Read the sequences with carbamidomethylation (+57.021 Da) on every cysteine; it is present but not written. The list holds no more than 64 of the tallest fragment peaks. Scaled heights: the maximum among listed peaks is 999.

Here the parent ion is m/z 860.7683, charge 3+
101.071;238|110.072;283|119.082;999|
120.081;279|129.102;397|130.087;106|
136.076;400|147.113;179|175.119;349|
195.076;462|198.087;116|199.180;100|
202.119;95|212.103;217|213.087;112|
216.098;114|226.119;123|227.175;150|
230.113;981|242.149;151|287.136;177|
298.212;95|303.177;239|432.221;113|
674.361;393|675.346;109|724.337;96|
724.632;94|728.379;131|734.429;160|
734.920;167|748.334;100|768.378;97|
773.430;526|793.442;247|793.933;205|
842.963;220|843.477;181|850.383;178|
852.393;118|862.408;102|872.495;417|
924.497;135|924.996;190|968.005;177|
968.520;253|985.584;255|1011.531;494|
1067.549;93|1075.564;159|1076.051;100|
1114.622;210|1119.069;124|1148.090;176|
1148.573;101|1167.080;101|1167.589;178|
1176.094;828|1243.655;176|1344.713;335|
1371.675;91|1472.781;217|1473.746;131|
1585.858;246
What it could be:
* TQGGSQSSYVLQTEELVVNKQ[Deamidated]QR (confidence 0.85)
* TQGGSQSSYVLQTEELVVNKQQ[Deamidated]R (confidence 0.05)
Formula: C108H178N32O41
Monoisotopic mass: 2579.2827 Da
Precursor mass error: +0.1 ppm
Source protein: Semenogelin-2 (SEMG2, Q02383)
Residues: 186-208
Species: Homo sapiens
Measured neutral mass: 2579.283 Da
Residues the ladder does not order: T1-Q2, N19-K20
Matched peaks (best match): 175.119 y1; 303.177 y2; 432.221 y3; 674.361 y5; 773.430 y6; 872.495 y7; 985.584 y8; 1114.622 y9; 1243.655 y10; 1344.713 y11; 1472.781 y12; 1585.858 y13; 793.442 y13++; 842.963 y14++; 924.497 y15++; 968.005 y16++; 1011.531 y17++; 1075.564 y18++; 1119.069 y19++; 1176.094 y21++; 230.113 b2; 287.136 b3; 728.379 y12-NH3++; 1167.080 y21-H2O++; 1167.589 y21-NH3++; 212.103 b2-H2O; 213.087 b2-NH3; 202.119 a2; 198.087 internal SQ-H2O; 216.098 internal SQ; 242.149 internal LQ; 101.071 imm(Q); 136.076 imm(Y); 924.996 y15++ isotope

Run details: The material is from Homo sapiens. Sample details: material: ejaculated spermatozoa. Protein cleavage by trypsin. The fragmentation method was HCD.